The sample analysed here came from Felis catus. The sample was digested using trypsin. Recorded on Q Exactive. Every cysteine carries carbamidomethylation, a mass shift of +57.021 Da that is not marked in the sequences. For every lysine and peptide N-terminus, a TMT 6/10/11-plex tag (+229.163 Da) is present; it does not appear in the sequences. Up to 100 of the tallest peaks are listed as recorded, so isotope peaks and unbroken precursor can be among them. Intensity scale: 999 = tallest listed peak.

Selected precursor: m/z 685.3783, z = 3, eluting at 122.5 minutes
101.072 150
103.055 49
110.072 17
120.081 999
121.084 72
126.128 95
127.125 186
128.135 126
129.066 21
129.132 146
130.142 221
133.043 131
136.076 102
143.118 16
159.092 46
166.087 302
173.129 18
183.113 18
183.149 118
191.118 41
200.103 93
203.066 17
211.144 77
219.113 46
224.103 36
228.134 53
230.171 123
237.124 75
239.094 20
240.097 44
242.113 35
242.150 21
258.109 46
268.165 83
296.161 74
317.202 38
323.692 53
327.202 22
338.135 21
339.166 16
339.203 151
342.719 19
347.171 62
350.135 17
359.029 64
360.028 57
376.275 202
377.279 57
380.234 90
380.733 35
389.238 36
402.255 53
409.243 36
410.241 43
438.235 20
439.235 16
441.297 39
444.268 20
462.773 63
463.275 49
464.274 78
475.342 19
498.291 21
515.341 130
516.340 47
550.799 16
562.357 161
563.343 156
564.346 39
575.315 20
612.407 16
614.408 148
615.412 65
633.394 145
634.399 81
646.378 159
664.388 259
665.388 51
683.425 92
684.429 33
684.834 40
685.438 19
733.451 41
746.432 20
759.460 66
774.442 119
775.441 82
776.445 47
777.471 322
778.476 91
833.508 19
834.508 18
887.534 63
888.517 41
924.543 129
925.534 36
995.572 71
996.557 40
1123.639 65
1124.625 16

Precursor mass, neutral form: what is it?
2053.113 Da. Working: subtract the proton mass 1.00728 from the m/z, then multiply by 3.

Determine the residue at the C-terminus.
F, that is, phenylalanine.

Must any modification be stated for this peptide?
No, none to report.

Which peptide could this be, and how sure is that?
SFVTLFAQVQEPLQAF (confidence 99%)

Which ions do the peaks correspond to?
- immonium Q, 101.072
- immonium F, 120.081
- immonium F isotope, 121.084
- reporter ion, 126.128
- reporter ion, 127.125
- reporter ion, 128.135
- reporter ion, 129.132
- reporter ion, 130.142
- y1, 166.087
- internal PL-CO, 183.149
- internal AQ, 200.103
- internal PL, 211.144
- y2-H2O, 219.113
- internal QV, 228.134
- tag ion, 230.171
- y2, 237.124
- internal QE-H2O, 240.097
- internal LQ, 242.150
- internal QE, 258.109
- b1, 317.202
- internal PLQ, 339.203
- y3-H2O, 347.171
- internal PLQA, 410.241
- b2, 464.274
- b3, 563.343
- b3 isotope, 564.346
- y5, 575.315
- b4-H2O, 646.378
- b4, 664.388
- b4 isotope, 665.388
- b5-H2O, 759.460
- b5, 777.471
- b5 isotope, 778.476
- b6, 924.543
- b7, 995.572
- b8, 1123.639

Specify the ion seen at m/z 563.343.
It is b3 at m/z 563.343: the first 3 residues (SFV), charge 1+.